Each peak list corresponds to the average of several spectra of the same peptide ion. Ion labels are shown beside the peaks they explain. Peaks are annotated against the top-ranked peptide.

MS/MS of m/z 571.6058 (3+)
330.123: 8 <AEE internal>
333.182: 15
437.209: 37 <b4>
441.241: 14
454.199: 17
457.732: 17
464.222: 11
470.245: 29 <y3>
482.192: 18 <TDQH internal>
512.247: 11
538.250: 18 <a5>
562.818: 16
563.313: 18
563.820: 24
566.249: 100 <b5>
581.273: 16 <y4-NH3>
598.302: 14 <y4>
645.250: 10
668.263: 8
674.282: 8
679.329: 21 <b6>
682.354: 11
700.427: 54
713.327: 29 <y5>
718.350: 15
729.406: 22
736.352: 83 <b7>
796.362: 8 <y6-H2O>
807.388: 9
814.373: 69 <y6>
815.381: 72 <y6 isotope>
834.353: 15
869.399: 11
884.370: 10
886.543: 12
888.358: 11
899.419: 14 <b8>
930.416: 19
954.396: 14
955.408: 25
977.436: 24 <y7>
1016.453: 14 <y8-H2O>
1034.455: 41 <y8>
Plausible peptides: {"HVAEELGYTDQHWK": "99%"}
Modified residues: none
Chemical formula: C77H109N21O24
Monoisotopic mass: 1711.7954 Da
Share of listed intensity explained: 61%

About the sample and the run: The sample comes from Zea mays. Precursor fragmentation: CID.